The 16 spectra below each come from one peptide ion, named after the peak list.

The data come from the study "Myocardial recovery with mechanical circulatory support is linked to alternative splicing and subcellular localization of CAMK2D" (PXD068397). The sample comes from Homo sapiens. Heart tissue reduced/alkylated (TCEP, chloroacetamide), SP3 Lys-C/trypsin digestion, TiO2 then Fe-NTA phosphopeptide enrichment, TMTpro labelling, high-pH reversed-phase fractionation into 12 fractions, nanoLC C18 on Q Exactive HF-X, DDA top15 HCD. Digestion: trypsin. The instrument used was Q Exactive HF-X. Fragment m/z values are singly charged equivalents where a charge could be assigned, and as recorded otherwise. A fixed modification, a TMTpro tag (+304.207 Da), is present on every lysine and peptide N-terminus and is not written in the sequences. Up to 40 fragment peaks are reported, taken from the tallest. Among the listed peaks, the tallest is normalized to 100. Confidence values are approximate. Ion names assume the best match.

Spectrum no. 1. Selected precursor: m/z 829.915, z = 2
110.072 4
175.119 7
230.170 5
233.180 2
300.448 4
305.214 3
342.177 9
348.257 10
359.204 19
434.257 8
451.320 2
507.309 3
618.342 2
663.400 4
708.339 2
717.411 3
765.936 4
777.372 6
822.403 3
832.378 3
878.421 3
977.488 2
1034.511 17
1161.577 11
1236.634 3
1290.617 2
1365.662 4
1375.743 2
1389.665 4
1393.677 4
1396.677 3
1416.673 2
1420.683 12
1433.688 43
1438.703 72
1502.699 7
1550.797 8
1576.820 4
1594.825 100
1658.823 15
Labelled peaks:
175.119  y1
305.214  cleaved tag
342.177  y3-NH3
359.204  y3
434.257  b1
507.309  a2
618.342  b3-CH4SO
717.411  b4-CH4SO
777.372  y7
878.421  y8
977.488  y9
1161.577  y11-CH4SO
1236.634  b9-CH4SO
1658.823  p
Proposed sequence: ETM[+15.9949]VTSTTEPSR
Confidence: 90%
Could also be: n/a
Chemical formula: C61[13C]7H116N16[15N]2O27S; Source protein: Glucosidase 2 subunit beta (PRKCSH, P14314); Position in protein: 488-499; Organism: Homo sapiens; Residues the ladder does not order: T2-M3, S6-E9, P10-S11

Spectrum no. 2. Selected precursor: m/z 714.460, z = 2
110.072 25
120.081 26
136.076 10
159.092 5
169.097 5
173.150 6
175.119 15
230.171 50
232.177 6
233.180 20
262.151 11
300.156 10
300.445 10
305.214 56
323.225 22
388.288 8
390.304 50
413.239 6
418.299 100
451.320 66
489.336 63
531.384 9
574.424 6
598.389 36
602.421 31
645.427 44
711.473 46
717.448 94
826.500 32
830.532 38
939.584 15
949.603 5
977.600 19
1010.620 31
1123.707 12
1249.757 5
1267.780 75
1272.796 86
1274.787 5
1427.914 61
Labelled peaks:
120.081  imm. F
300.156  AID internal
305.214  cleaved tag
390.304  a1
413.239  AIDL internal
418.299  b1
451.320  y1
489.336  b2
574.424  a3
598.389  y2
602.421  b3
711.473  y3
717.448  b4
826.500  y4
830.532  b5
939.584  y5
949.603  a6
977.600  b6
1010.620  y6
1427.914  p
Proposed sequence: IAIDLFK
Confidence: 99%
Could also be: n/a
Chemical formula: C56[13C]14H116N10[15N]4O16; Source protein: Heparin cofactor 2 (SERPIND1, P05546); Position in protein: 432-438; Organism: Homo sapiens; Residues the ladder does not order: none

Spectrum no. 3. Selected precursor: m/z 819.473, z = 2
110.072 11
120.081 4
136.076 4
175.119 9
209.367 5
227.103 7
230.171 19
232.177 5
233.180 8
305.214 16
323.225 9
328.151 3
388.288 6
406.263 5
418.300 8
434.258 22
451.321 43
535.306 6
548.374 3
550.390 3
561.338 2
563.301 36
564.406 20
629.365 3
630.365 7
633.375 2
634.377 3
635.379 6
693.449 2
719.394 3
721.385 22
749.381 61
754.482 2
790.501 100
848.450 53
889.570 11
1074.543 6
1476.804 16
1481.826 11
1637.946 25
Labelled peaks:
227.103  PE internal
305.214  cleaved tag
406.263  a1
434.258  b1
451.321  y1
535.306  a2
563.301  b2
564.406  y2
693.449  y3
721.385  a3
749.381  b3
790.501  y4
848.450  b4
889.570  y5
1074.543  b6
1637.946  p
Proposed sequence: EEWVPELK
Confidence: 99%
Could also be: n/a
Chemical formula: C64[13C]14H122N12[15N]4O21; Residues the ladder does not order: none

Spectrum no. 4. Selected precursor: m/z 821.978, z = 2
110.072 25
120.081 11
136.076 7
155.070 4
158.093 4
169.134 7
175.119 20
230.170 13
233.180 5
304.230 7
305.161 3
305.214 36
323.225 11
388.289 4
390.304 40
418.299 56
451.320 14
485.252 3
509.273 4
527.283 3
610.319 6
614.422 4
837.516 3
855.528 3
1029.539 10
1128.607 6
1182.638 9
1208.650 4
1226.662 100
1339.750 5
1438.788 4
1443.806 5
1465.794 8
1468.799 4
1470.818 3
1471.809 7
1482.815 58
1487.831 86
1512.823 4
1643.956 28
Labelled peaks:
120.081  imm. F
136.076  imm. Y
158.093  y1-NH3
175.119  y1
305.161  y2-NH3
305.214  cleaved tag
390.304  a1
418.299  b1
485.252  y3
527.283  PVGTTA internal
614.422  b3
855.528  b6-H2O
1029.539  y9
1128.607  y10
Proposed sequence: LPVGTTATLYFR
Confidence: 90%
Could also be: n/a
Chemical formula: C71[13C]7H124N16[15N]2O20; Source protein: Very-long-chain enoyl-CoA reductase (TECR, Q9NZ01); Position in protein: 68-79; Organism: Homo sapiens; Residues the ladder does not order: G4-L9, Y10-F11

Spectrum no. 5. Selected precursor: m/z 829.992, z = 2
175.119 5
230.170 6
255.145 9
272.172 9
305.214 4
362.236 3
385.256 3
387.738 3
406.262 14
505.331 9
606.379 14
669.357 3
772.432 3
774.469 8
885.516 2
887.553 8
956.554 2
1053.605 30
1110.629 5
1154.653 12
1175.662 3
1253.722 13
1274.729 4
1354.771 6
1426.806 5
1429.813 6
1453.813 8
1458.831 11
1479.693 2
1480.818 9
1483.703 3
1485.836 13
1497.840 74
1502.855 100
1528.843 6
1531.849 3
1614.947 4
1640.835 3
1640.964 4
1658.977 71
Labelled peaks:
175.119  y1
255.145  y2-NH3
272.172  y2
305.214  cleaved tag
385.256  y3
406.262  b1
505.331  b2
606.379  b3
772.432  y7
774.469  b5
885.516  y8
887.553  b6
956.554  y9
1053.605  y10
1154.653  y11
1175.662  b9
1253.722  y12
1274.729  b10
1658.977  p
Proposed sequence: TVTPALSSNVLPR
Confidence: 99%
Could also be: n/a
Chemical formula: C67[13C]7H128N18[15N]2O22; Source protein: Endoplasmic reticulum junction formation protein lunapark (LNPK, Q9C0E8); Position in protein: 211-223; Organism: Homo sapiens; Residues the ladder does not order: S7-N9

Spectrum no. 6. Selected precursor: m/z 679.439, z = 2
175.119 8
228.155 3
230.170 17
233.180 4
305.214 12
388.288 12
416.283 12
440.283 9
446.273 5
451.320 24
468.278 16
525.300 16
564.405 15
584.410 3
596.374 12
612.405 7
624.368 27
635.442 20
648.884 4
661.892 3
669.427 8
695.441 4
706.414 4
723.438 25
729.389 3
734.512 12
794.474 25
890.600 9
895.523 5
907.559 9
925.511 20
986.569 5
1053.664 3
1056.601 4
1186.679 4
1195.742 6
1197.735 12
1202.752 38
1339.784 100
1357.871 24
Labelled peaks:
305.214  cleaved tag
440.283  a1
451.320  y1
468.278  b1
525.300  b2
564.405  y2
596.374  a3
624.368  b3
635.442  y3
695.441  a4
723.438  b4
734.512  y4
794.474  b5
890.600  y6
907.559  b6
1357.871  p
Proposed sequence: YGVVALK
Confidence: 99%
Could also be: n/a
Chemical formula: C52[13C]14H110N10[15N]4O15; Source protein: Collagen alpha-3(VI) chain (COL6A3, P12111); Position in protein: 364-370; Organism: Homo sapiens; Residues the ladder does not order: none

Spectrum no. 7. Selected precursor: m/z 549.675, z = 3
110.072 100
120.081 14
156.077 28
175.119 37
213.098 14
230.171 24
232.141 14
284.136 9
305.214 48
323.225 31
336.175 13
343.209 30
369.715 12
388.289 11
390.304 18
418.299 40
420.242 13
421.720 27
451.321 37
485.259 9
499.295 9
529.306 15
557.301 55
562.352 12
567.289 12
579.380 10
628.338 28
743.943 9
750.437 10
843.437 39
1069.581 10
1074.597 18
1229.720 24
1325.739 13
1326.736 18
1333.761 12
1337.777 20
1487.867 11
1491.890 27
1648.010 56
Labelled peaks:
175.119  y1
305.214  cleaved tag
343.209  y3
390.304  a1
418.299  b1
579.380  b5-H2O 2+
1229.720  y8
Proposed sequence: LPLDKEPAR
Confidence: 90%
Could also be: n/a
Chemical formula: C62[13C]14H129N15[15N]4O20; Source protein: Plectin (PLEC, Q15149); Position in protein: 1146-1154; Organism: Homo sapiens; Residues the ladder does not order: P2-E6, P7-A8

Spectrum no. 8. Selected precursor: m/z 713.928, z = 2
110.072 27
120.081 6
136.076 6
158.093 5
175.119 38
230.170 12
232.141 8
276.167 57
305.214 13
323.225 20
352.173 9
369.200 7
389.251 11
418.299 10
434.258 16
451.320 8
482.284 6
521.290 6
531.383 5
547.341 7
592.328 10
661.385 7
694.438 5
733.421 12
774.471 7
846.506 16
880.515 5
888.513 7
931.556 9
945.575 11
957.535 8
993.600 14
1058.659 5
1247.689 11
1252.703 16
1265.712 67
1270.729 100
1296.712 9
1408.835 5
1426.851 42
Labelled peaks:
110.072  imm. H
158.093  y1-NH3
175.119  y1
232.141  y2
305.214  cleaved tag
352.173  y3-NH3
369.200  y3
434.258  b1
482.284  y4
547.341  b2
694.438  y6
733.421  b3
846.506  b4
880.515  y7
945.575  b5
993.600  y8
1058.659  b6
1426.851  p
Proposed sequence: ELWLVIHGR
Confidence: 99%
Could also be: n/a
Chemical formula: C61[13C]7H108N16[15N]2O15; Source protein: Cytochrome b5 type B (CYB5B, O43169); Position in protein: 40-48; Organism: Homo sapiens; Residues the ladder does not order: none

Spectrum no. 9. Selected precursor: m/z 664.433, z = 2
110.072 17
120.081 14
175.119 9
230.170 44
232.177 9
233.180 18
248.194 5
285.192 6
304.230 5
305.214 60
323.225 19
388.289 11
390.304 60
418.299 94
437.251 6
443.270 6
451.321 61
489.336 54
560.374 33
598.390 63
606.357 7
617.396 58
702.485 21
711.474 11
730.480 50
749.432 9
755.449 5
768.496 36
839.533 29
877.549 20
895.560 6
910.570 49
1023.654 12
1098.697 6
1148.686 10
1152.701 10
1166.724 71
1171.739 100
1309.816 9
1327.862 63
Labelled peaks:
120.081  imm. F
305.214  cleaved tag
390.304  a1
418.299  b1
451.321  y1
489.336  b2
560.374  b3
598.390  y2
617.396  b4
702.485  a5
711.474  y3
730.480  b5
768.496  y4
839.533  y5
877.549  b6
910.570  y6
1327.862  p
Proposed sequence: IAAGIFK
Confidence: 99%
Could also be: n/a
Chemical formula: C51[13C]14H108N10[15N]4O14; Source protein: BRO1 domain-containing protein BROX (BROX, Q5VW32); Position in protein: 149-155; Organism: Homo sapiens; Residues the ladder does not order: none

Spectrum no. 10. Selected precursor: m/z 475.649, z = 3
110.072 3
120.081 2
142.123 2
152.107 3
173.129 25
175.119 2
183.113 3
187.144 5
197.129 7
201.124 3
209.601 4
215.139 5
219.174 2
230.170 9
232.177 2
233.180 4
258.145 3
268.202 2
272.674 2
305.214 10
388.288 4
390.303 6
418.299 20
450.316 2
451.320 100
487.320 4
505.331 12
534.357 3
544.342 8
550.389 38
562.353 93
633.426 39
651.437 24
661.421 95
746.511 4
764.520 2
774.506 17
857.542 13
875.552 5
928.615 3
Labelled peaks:
173.129  TV-CO internal
183.113  TV-H2O internal
187.144  LT-CO internal
197.129  LT-H2O internal
201.124  TV internal
215.139  LT internal
305.214  cleaved tag
390.303  a1
418.299  b1
451.320  y1
487.320  b2-H2O
505.331  b2
534.357  a3
544.342  b3-H2O
550.389  y2
562.353  b3
633.426  y3-H2O
651.437  y3
661.421  b4
746.511  y4-H2O
764.520  y4
774.506  b5
857.542  b6-H2O
875.552  b6
Proposed sequence: LSGVLTVK
Confidence: 99%
Could also be: n/a
Chemical formula: C53[13C]14H119N11[15N]4O17; Source protein: Titin (TTN, Q8WZ42); Position in protein: 19134-19141; Organism: Homo sapiens; Residues the ladder does not order: none

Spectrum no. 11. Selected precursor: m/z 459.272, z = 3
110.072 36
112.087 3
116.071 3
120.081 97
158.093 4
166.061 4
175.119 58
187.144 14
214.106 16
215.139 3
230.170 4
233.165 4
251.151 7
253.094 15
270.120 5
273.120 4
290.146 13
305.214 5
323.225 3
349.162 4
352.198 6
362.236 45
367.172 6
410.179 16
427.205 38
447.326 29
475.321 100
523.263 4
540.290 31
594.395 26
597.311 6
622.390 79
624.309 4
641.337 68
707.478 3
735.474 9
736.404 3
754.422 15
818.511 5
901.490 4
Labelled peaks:
110.072  imm. H
112.087  imm. R-NH3
120.081  imm. F
158.093  y1-NH3
175.119  y1
187.144  IT-CO internal
214.106  y3 2+
215.139  IT internal
251.151  IH internal
253.094  HD internal
273.120  y2-NH3
290.146  y2
305.214  cleaved tag
352.198  TIH internal
362.236  b1
410.179  y3-NH3
427.205  y3
447.326  a2
475.321  b2
523.263  y4-NH3
540.290  y4
594.395  a3
622.390  b3
624.309  y5-NH3
641.337  y5
707.478  a4
735.474  b4
736.404  y6-H2O
754.422  y6
818.511  b5-H2O
901.490  y7
Proposed sequence: GLFITIHDR
Confidence: 99%
Could also be: n/a
Chemical formula: C57[13C]7H103N15[15N]2O16; Source protein: NADP-dependent malic enzyme (ME1, P48163); Position in protein: 122-130; Organism: Homo sapiens; Residues the ladder does not order: none

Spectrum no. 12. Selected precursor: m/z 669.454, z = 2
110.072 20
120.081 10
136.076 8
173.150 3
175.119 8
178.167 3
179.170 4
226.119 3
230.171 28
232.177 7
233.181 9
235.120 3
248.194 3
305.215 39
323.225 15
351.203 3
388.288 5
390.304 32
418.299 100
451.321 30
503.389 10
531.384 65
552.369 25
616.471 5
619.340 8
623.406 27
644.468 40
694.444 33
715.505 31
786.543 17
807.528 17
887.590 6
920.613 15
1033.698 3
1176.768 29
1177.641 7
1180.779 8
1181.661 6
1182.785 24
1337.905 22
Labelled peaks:
305.215  cleaved tag
390.304  a1
418.299  b1
451.321  y1
503.389  a2
531.384  b2
552.369  y2
616.471  a3
623.406  y3
644.468  b3
694.444  y4
715.505  b4
786.543  b5
807.528  y5
887.590  b6
920.613  y6
1337.905  p
Proposed sequence: LIIAATK
Confidence: 99%
Could also be: n/a
Chemical formula: C50[13C]14H114N10[15N]4O15; Source protein: Titin (TTN, Q8WZ42); Position in protein: 2676-2682; Organism: Homo sapiens; Residues the ladder does not order: none

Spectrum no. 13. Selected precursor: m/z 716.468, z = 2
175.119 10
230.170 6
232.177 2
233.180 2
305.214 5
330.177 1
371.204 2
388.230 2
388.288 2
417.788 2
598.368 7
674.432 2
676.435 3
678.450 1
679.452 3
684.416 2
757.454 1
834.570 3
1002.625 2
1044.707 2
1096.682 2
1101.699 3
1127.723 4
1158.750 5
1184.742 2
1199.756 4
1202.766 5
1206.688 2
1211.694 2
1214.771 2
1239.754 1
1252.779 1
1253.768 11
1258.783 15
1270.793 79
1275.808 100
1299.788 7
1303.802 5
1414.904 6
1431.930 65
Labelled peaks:
175.119  y1
305.214  cleaved tag
371.204  y3-NH3
388.230  y3
598.368  y5
834.570  b2
1044.707  b4
1158.750  b5
1431.930  p
Proposed sequence: PKPINVR
Confidence: 90%
Could also be: n/a
Chemical formula: C53[13C]14H116N14[15N]4O15; Residues the ladder does not order: P1-K2, P3-I4

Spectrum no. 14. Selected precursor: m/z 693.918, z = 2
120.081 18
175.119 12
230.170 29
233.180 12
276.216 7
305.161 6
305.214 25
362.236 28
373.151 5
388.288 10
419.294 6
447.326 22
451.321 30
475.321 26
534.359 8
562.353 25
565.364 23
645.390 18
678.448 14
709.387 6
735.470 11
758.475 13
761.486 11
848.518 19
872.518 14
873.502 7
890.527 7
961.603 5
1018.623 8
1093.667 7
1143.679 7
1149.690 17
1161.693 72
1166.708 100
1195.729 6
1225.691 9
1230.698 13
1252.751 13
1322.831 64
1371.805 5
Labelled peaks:
305.214  cleaved tag
362.236  b1
447.326  a2
451.321  y1
475.321  b2
534.359  a3
562.353  b3
565.364  y2
645.390  b4-CH4SO
678.448  y3
709.387  b4
758.475  b5-CH4SO
761.486  y4-CH4SO
848.518  y5-CH4SO
872.518  b6-CH4SO
961.603  y6-CH4SO
Proposed sequence: GISM[+15.9949]LNK
Confidence: 99%
Could also be: n/a
Chemical formula: C48[13C]14H109N11[15N]4O17S; Source protein: Inter-alpha-trypsin inhibitor heavy chain H3 (ITIH3, Q06033); Position in protein: 369-375; Organism: Homo sapiens; Residues the ladder does not order: none

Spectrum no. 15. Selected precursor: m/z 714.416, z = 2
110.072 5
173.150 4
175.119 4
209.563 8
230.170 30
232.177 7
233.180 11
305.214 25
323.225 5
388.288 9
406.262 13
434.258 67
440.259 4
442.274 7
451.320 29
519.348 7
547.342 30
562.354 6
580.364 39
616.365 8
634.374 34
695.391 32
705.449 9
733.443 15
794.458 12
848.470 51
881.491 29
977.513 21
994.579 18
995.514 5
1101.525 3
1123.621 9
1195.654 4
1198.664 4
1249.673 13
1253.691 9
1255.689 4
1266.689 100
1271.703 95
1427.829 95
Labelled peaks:
305.214  cleaved tag
406.262  a1
434.258  b1
451.320  y1
519.348  a2
547.342  b2
562.354  y2-H2O
580.364  y2
616.365  b3-H2O
634.374  b3
695.391  y3
705.449  a4
733.443  b4
794.458  y4
848.470  b5
881.491  y5
977.513  b6
994.579  y6
1427.829  p
Proposed sequence: EISVDEK
Confidence: 99%
Could also be: n/a
Chemical formula: C50[13C]14H108N10[15N]4O21; Source protein: Myomesin-1 (MYOM1, P52179); Position in protein: 1397-1403; Organism: Homo sapiens; Residues the ladder does not order: none

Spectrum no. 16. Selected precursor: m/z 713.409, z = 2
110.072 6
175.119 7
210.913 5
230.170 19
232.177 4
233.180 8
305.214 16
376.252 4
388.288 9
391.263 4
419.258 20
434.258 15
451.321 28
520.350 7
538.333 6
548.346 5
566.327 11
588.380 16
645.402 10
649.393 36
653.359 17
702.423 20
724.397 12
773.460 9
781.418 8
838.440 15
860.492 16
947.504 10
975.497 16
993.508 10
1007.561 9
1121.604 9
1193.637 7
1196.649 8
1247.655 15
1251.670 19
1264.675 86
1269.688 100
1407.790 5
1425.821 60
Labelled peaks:
110.072  imm. H
305.214  cleaved tag
391.263  a1
419.258  b1
451.321  y1
538.333  a2
566.327  b2
588.380  y2
645.402  y3
653.359  b3
702.423  y4
724.397  b4
773.460  y5
781.418  b5
838.440  b6
860.492  y6
947.504  a7
975.497  b7
1007.561  y7
1425.821  p
Proposed sequence: NFSAGGHK
Confidence: 99%
Could also be: n/a
Chemical formula: C51[13C]14H102N14[15N]4O17; Source protein: Non-selective voltage-gated ion channel VDAC3 (VDAC3, Q9Y277); Position in protein: 267-274; Organism: Homo sapiens; Residues the ladder does not order: none